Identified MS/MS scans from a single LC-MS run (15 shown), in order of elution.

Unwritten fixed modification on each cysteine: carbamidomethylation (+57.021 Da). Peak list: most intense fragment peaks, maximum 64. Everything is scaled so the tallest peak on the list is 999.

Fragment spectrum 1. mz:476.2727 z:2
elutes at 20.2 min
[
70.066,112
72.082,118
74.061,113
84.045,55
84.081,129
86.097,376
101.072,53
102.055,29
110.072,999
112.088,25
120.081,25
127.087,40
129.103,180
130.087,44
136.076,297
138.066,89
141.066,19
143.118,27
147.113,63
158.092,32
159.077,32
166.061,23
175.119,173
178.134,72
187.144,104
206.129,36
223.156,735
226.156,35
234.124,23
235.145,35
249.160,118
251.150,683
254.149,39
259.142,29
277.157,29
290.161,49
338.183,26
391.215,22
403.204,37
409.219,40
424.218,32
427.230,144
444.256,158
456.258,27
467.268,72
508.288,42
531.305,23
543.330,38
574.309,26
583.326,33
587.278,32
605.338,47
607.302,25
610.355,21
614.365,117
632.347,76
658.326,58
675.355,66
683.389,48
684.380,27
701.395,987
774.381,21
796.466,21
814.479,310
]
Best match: HLSAVPATR
Est. probability: 99%
Alternatives: none found
Elemental formula: C41H70N14O12 | Bond coverage: 7 of 8
What each peak is: imm(P) at 70.066, imm(V) at 72.082, imm(T) at 74.061, imm(L/I) at 86.097, imm(H) at 110.072, imm(R-NH3) at 112.088, int(SA-H2O) at 141.066, y1-NH3 at 158.092, int(SA) at 159.077, y1 at 175.119, a2 at 223.156, b2 at 251.150, y2-NH3 at 259.142, b3 at 338.183, b4 at 409.219, y4-NH3 at 427.230, y4 at 444.256, p-H2O++ at 467.268, b5 at 508.288, y5 at 543.330, b6 at 605.338, y6 at 614.365, y7-H2O at 683.389, y7 at 701.395, y8-H2O at 796.466, y8 at 814.479

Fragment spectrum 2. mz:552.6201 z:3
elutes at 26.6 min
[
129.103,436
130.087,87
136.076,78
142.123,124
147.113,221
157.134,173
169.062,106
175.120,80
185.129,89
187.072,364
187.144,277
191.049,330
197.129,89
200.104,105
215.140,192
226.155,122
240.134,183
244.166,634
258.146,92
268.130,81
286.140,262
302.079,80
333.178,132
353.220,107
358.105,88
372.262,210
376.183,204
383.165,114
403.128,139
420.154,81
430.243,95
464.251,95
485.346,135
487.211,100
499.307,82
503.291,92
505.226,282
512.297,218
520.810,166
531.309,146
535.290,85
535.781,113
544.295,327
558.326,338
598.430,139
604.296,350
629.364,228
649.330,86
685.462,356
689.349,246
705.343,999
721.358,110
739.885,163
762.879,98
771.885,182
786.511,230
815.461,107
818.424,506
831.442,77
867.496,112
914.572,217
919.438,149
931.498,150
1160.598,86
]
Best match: ITSGHTQGPALM[Oxidation]IGEK
Est. probability: 90%
Alternatives: none found
Elemental formula: C70H118N20O24S | Bond coverage: 7 of 15
What each peak is: y1-H2O at 129.103, y1-NH3 at 130.087, y1 at 147.113, a2 at 187.144, b2-H2O at 197.129, b2 at 215.140, y2-H2O at 258.146, y3 at 333.178, y12++ at 649.330, y6-NH3 at 689.349, y14++ at 721.358, y15-CH4SO++ at 739.885, y15-H2O++ at 762.879, y15++ at 771.885, y9-CH4SO at 867.496, y9 at 931.498, y11 at 1160.598
Probable co-eluting peptide: AAPATTASTASVAPASGVK [z=3] - b3 at 240.134, y6 at 558.326, y7 at 629.364, y9 at 815.461

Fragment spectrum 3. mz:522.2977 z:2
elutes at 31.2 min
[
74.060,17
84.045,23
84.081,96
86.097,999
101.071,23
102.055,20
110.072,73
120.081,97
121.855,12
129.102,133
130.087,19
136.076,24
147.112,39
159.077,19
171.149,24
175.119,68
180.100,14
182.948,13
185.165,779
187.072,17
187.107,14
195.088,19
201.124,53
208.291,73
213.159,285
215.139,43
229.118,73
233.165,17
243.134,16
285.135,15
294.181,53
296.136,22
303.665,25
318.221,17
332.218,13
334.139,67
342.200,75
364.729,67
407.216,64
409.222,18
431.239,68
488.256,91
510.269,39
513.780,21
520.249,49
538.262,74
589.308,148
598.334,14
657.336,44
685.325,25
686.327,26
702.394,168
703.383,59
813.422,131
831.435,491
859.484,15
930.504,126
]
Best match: IVELTGHFK
Est. probability: 99%
Alternatives: none found
Elemental formula: C49H78N12O13 | Bond coverage: 8 of 8
What each peak is: imm(T) at 74.060, imm(E-H2O) at 84.045, imm(K-NH3) at 84.081, imm(L/I) at 86.097, imm(E) at 102.055, imm(H) at 110.072, imm(F) at 120.081, y1-H2O at 129.102, y1-NH3 at 130.087, y1 at 147.112, int(TG) at 159.077, a2 at 185.165, int(GH) at 195.088, int(VE-CO) at 201.124, b2 at 213.159, int(LT) at 215.139, int(VE) at 229.118, int(EL) at 243.134, int(HF) at 285.135, y2 at 294.181, int(TGH) at 296.136, b3 at 342.200, y7-H2O++ at 407.216, y3 at 431.239, y4 at 488.256, p-NH3++ at 513.780, y5 at 589.308, y6 at 702.394, y7-H2O at 813.422, y7 at 831.435, y8 at 930.504

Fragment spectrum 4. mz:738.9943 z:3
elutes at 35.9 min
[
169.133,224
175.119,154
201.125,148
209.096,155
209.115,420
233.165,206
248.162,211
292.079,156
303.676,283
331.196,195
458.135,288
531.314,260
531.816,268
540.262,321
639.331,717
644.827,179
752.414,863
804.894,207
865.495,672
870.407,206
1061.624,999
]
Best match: EGECMGSCGDAPVLLVNNHR
Est. probability: 90%
Alternatives: none found
Elemental formula: C88H143N29O32S3 | Bond coverage: 8 of 19
What each peak is: y1 at 175.119, int(CM) at 292.079, b4-H2O at 458.135, y9++ at 531.314, y9++ M+1 at 531.816, y4 at 540.262, y5 at 639.331, y6 at 752.414, y15++ at 804.894, y7 at 865.495, y16++ at 870.407, y9 at 1061.624

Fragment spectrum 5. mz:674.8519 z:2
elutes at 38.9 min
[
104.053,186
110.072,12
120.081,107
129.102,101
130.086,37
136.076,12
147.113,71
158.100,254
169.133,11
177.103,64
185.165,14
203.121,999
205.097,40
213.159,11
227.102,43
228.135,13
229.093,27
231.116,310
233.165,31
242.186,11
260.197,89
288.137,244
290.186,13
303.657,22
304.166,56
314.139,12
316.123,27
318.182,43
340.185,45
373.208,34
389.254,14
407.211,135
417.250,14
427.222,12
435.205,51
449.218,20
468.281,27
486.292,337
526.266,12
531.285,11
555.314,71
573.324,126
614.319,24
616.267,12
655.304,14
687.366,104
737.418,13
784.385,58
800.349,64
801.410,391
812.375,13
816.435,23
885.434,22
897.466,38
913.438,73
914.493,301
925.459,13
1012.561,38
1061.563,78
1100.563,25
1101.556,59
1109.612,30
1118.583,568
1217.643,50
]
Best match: MVGFINNSPELK
Est. probability: 99%
Alternatives: none found
Elemental formula: C60H97N15O18S | Bond coverage: 10 of 11
What each peak is: imm(M) at 104.053, imm(F) at 120.081, y1-H2O at 129.102, y1-NH3 at 130.086, y1 at 147.113, int(GF-CO) at 177.103, a2 at 203.121, int(GF) at 205.097, int(PE) at 227.102, int(IN) at 228.135, int(NN) at 229.093, b2 at 231.116, y2-H2O at 242.186, y2 at 260.197, b3 at 288.137, int(VGF) at 304.166, int(NNS) at 316.123, int(GFI) at 318.182, int(PEL) at 340.185, a4 at 407.211, int(VGFI) at 417.250, b4 at 435.205, y4-H2O at 468.281, y4 at 486.292, y9++ at 531.285, y5-H2O at 555.314, y5 at 573.324, y6 at 687.366, y7-NH3 at 784.385, y7 at 801.410, y8-NH3 at 897.466, y8 at 914.493, y9 at 1061.563, y10-H2O at 1100.563, y10-NH3 at 1101.556, y10 at 1118.583, y11 at 1217.643

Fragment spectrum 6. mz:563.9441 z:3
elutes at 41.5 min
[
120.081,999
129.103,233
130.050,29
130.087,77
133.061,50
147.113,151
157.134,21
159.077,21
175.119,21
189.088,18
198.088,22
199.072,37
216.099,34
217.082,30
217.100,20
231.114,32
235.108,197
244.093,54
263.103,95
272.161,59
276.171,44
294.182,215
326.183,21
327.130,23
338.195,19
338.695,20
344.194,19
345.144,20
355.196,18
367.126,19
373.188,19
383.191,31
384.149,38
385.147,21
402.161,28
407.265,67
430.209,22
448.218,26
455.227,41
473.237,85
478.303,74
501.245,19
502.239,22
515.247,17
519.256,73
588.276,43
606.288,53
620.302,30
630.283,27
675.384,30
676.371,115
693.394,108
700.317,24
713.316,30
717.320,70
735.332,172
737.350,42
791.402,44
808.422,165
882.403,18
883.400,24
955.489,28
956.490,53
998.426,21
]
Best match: DFKGASEFDQSALFK
Est. probability: 99%
Alternatives: none found
Elemental formula: C77H112N18O25 | Bond coverage: 11 of 14
What each peak is: imm(F) at 120.081, y1-H2O at 129.103, y1-NH3 at 130.087, y1 at 147.113, int(AS) at 159.077, int(SE-CO) at 189.088, int(SE-H2O) at 199.072, b4-NH3++ at 216.099, int(SE) at 217.082, a2 at 235.108, int(DQ) at 244.093, b2 at 263.103, int(SAL) at 272.161, y2-H2O at 276.171, y2 at 294.182, y6-H2O++ at 338.195, int(KGAS) at 344.194, int(GASE) at 345.144, b3-H2O at 373.188, int(DQSA) at 402.161, y3 at 407.265, b4-H2O at 430.209, b4 at 448.218, y4 at 478.303, b5-H2O at 501.245, b5 at 519.256, b6-H2O at 588.276, b6 at 606.288, y6-H2O at 675.384, y6-NH3 at 676.371, y6 at 693.394, b7-H2O at 717.320, b7 at 735.332, y7-NH3 at 791.402, y7 at 808.422, b8 at 882.403, y8 at 955.489

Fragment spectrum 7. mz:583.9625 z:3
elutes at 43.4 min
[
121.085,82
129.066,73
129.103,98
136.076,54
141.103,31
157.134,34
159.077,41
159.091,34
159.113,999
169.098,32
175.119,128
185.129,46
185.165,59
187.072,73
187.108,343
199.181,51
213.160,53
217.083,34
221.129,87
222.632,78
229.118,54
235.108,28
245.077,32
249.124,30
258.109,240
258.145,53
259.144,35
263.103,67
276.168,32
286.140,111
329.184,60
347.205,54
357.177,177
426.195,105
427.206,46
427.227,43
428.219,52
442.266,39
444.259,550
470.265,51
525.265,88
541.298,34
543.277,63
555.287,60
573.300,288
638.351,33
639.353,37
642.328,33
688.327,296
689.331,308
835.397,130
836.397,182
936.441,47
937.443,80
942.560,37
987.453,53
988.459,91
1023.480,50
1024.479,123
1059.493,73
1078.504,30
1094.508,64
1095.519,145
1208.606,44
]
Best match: SVAGEVIASTFDEPATR
Est. probability: 99%
Alternatives: none found
Elemental formula: C75H120N20O28 | Bond coverage: 13 of 16
What each peak is: int(AG) at 129.066, int(IA-CO) at 157.134, int(AS) at 159.077, a2 at 159.113, b2-H2O at 169.098, y1 at 175.119, int(IA) at 185.129, int(VI-CO) at 185.165, int(GE) at 187.072, b2 at 187.108, int(VI) at 213.160, int(DE-CO) at 217.083, int(TF-CO) at 221.129, y4++ at 222.632, int(EV) at 229.118, int(FD-CO) at 235.108, int(DE) at 245.077, int(TF) at 249.124, int(AGE) at 258.109, b3 at 258.145, int(FD) at 263.103, y2 at 276.168, int(GEV) at 286.140, y3 at 347.205, int(VAGE) at 357.177, b5-H2O at 426.195, y4-NH3 at 427.227, y4 at 444.259, b6-H2O at 525.265, b6 at 543.277, y5-H2O at 555.287, y5 at 573.300, b7-H2O at 638.351, y6 at 688.327, y7 at 835.397, y8 at 936.441, y9 at 1023.480, y10 at 1094.508

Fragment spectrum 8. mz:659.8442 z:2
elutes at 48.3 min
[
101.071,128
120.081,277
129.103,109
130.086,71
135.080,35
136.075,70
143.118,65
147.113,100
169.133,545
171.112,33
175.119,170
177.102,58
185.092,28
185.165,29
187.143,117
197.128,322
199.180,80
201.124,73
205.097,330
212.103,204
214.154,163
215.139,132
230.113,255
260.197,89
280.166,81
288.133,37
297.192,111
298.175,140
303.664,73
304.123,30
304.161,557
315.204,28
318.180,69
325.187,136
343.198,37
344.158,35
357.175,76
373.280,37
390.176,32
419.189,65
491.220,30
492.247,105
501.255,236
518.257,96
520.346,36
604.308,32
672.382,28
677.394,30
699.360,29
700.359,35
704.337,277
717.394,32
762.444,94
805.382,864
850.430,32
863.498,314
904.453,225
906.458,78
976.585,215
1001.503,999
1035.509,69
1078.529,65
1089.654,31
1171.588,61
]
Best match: FGLPVTWVDER
Est. probability: 99%
Alternatives: none found
Elemental formula: C62H91N15O17 | Bond coverage: 9 of 10
What each peak is: imm(F) at 120.081, int(GL-CO) at 143.118, int(PV-CO) at 169.133, int(GL) at 171.112, y1 at 175.119, a2 at 177.102, int(PV) at 197.128, int(VT) at 201.124, b2 at 205.097, int(PVT-H2O) at 280.166, int(TW) at 288.133, int(PVT) at 298.175, y2 at 304.161, b3 at 318.180, y5-NH3++ at 344.158, y3 at 419.189, y8-H2O++ at 492.247, y8++ at 501.255, y4 at 518.257, y5 at 704.337, y6 at 805.382, y7 at 904.453, y8 at 1001.503

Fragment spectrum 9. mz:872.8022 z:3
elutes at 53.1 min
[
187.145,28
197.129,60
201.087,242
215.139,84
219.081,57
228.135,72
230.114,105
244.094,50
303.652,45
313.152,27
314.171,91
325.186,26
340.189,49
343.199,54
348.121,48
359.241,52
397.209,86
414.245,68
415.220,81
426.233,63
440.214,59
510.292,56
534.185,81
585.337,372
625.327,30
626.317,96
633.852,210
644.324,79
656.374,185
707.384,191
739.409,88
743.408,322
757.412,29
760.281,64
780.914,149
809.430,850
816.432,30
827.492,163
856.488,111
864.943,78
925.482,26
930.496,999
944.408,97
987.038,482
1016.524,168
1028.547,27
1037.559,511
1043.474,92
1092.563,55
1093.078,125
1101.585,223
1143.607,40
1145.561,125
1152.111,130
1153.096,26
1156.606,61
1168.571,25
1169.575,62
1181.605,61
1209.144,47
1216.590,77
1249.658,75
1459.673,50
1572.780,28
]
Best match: AELTQTILEGFFPQVDAAARPVSR
Est. probability: 90%
Alternatives: none found
Elemental formula: C117H186N32O36 | Bond coverage: 11 of 23
What each peak is: int(LT-CO) at 187.145, int(PV) at 197.129, b2 at 201.087, int(LT) at 215.139, int(QV) at 228.135, int(TQ) at 230.114, b3 at 314.171, int(PQV) at 325.186, int(LTQ) at 343.199, b4-H2O at 397.209, y8++ at 414.245, b4 at 415.220, int(PQVD) at 440.214, y12-NH3++ at 625.327, b6-H2O at 626.317, y12++ at 633.852, b6 at 644.324, y13++ at 707.384, b7-H2O at 739.409, b7 at 757.412, y14++ at 780.914, y15++ at 809.430, y8 at 827.492, y16-H2O++ at 864.943, y9-NH3 at 925.482, y17++ at 930.496, y18++ at 987.038, y19-H2O++ at 1028.547, y19++ at 1037.559, y20-NH3++ at 1093.078, y20++ at 1101.585, y21-NH3++ at 1143.607, y21++ at 1152.111, y12-NH3 at 1249.658

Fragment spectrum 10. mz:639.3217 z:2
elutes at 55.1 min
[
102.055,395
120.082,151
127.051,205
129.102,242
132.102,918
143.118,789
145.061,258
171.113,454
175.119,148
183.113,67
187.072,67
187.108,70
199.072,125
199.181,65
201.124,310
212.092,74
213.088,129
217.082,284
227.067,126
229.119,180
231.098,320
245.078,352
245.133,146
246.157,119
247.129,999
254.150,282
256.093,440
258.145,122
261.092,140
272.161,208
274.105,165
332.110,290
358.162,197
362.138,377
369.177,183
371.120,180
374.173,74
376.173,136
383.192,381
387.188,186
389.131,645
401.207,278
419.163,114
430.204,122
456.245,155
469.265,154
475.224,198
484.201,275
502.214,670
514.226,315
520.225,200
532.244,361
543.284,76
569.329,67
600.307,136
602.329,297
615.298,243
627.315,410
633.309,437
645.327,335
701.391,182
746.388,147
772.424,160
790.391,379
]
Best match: GITEMLLGSEDL
Est. probability: 99%
Alternatives: none found
Elemental formula: C54H92N12O21S | Bond coverage: 9 of 11
What each peak is: imm(E) at 102.055, int(GS-H2O) at 127.051, y1 at 132.102, a2 at 143.118, int(GS) at 145.061, b2 at 171.113, int(SE-H2O) at 199.072, int(TE-H2O) at 213.088, int(SE) at 217.082, int(ED-H2O) at 227.067, y2-H2O at 229.119, int(TE) at 231.098, int(ED) at 245.078, int(ML) at 245.133, y2 at 247.129, b3-H2O at 254.150, int(GSE-H2O) at 256.093, int(LGS) at 258.145, int(EM) at 261.092, b3 at 272.161, int(GSE) at 274.105, int(SED) at 332.110, y3-H2O at 358.162, int(TEM) at 362.138, int(EML) at 374.173, y3 at 376.173, b4-H2O at 383.192, int(LGSE) at 387.188, int(GSED) at 389.131, b4 at 401.207, int(ITEM) at 475.224, y5-H2O at 502.214, y5 at 520.225, b5 at 532.244, y6-H2O at 615.298, b6-H2O at 627.315, y6 at 633.309, b6 at 645.327, y7 at 746.388

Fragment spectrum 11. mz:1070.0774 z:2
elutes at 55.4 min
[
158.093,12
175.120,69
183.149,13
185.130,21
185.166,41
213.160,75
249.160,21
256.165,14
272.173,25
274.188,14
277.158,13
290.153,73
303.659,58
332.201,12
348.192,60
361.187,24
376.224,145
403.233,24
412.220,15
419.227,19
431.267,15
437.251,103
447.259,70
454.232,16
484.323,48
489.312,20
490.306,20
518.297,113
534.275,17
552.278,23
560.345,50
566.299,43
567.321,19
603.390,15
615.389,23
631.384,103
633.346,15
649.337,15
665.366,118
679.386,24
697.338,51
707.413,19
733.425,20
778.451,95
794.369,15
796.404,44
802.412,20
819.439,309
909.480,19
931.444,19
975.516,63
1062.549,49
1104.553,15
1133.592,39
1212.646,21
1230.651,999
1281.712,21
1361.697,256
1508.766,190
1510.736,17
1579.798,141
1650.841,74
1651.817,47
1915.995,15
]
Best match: IVYLAAFMPASGVPGLDYVR
Est. probability: 90%
Alternatives: LVYLAAFMPASGVPGLDYVR (10%)
Elemental formula: C101H155N23O26S | Bond coverage: 16 of 19
What each peak is for the leading candidate: y1-NH3 at 158.093, y1 at 175.120, int(LA) at 185.130, a2 at 185.166, b2 at 213.160, int(YL-CO) at 249.160, int(LAA) at 256.165, y2 at 274.188, int(YL) at 277.158, int(AAF) at 290.153, int(YLA) at 348.192, b3 at 376.224, int(LAAF) at 403.233, int(PASGV) at 412.220, int(YLAA) at 419.227, y3 at 437.251, int(VYLA) at 447.259, b4 at 489.312, y4-H2O at 534.275, y4 at 552.278, b5 at 560.345, a6 at 603.390, b6 at 631.384, y5 at 665.366, b7 at 778.451, y7-NH3 at 802.412, y7 at 819.439, y9 at 975.516, y10 at 1062.549, y11 at 1133.592, y12-H2O at 1212.646, y12 at 1230.651, y13 at 1361.697, y14 at 1508.766, y15 at 1579.798, y16 at 1650.841

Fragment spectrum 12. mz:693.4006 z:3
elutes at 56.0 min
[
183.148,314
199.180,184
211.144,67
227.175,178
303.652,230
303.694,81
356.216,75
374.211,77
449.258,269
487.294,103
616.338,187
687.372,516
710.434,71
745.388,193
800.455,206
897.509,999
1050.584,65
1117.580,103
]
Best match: LLELLQADATLPIAELAQR
Est. probability: 99%
Alternatives: none found
Elemental formula: C93H160N24O29 | Bond coverage: 9 of 18
What each peak is: int(LP-CO) at 183.148, a2 at 199.180, int(LP) at 211.144, b2 at 227.175, b3 at 356.216, y3 at 374.211, y8++ at 449.258, y4 at 487.294, y5 at 616.338, y6 at 687.372, b6 at 710.434, y7 at 800.455, y8 at 897.509, b10-H2O at 1050.584

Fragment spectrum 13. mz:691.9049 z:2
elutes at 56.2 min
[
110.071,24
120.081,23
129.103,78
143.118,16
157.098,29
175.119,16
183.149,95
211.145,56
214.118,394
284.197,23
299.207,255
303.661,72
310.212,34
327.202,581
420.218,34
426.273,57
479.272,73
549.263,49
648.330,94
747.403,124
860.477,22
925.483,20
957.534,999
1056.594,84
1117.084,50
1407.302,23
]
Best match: VGGLVDIDGIVAVR
Est. probability: 90%
Alternatives: none found
Elemental formula: C61H107N17O19 | Bond coverage: 5 of 13
What each peak is: a2 at 129.103, b2 at 157.098, y1 at 175.119, b3 at 214.118, int(IVA) at 284.197, a4 at 299.207, b4 at 327.202, b5 at 426.273, y9++ at 479.272, y9 at 957.534, y10 at 1056.594

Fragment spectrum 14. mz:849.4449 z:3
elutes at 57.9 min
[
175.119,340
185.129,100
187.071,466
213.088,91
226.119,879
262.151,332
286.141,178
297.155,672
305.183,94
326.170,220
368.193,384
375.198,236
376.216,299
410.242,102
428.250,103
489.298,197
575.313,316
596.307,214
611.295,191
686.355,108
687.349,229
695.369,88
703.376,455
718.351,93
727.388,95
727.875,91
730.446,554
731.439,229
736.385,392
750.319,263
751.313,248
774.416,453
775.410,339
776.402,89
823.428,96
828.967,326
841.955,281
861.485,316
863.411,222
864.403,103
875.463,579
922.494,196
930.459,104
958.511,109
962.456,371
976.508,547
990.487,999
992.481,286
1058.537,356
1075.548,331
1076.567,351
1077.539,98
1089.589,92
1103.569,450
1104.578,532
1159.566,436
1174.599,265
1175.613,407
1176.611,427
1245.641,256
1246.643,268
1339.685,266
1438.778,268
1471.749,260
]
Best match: GEVPDILANAQVYSLDMGALLAGTK
Est. probability: 99%
Alternatives: none found
Elemental formula: C112H184N28O37S | Bond coverage: 13 of 24
What each peak is: b2 at 187.071, b3 at 286.141, y3 at 305.183, int(EVP) at 326.170, y4 at 376.216, y5 at 489.298, b6 at 611.295, y8 at 730.446, y15-NH3++ at 775.410, y9 at 861.485, y10-H2O at 958.511, y10 at 976.508, y11 at 1089.589, y12 at 1176.611, y13 at 1339.685, y14 at 1438.778
Probable co-eluting peptide: VGGEEFMVLLPQAALDTARSVGER [z=3] - y1 at 175.119, y6 at 703.376, y7 at 774.416, y8 at 875.463, b9 at 962.456, y9 at 990.487, b10 at 1075.548, y10 at 1103.569, y12 at 1245.641

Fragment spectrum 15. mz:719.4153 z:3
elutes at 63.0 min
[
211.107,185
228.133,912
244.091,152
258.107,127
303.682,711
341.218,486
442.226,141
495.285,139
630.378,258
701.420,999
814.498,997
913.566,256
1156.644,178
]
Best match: VQLLGAGTIFNEVIAAADLLK
Est. probability: 90%
Alternatives: none found
Elemental formula: C99H166N24O29 | Bond coverage: 7 of 20
What each peak is: b2-NH3 at 211.107, b2 at 228.133, int(NE) at 244.091, int(AAD) at 258.107, b3 at 341.218, y6 at 630.378, y7 at 701.420, y8 at 814.498, y9 at 913.566, y11 at 1156.644

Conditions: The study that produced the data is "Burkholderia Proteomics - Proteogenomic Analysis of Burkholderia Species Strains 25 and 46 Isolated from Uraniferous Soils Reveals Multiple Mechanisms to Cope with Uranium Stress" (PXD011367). Species sampled: Burkholderia sp. H5.7(2011). Two Burkholderia strains isolated from uranium-contaminated soil were grown in microcosms with or without uranyl nitrate to study how they cope with uranium stress. Cell proteomes from treated and untreated cultures at day 1, the time of maximum uranium depletion, were compared by label-free shotgun proteomics alongside genome sequencing. Experimental condition: strain: SRS-46; genome: SAMN08567954; material: cells; treatment: untreated (no uranium); dose: 0 µM uranium; time: 1 day; medium: 4 M medium with 0.04% yeast extract. Proteolysis was carried out with trypsin. Source instrument: Q Exactive.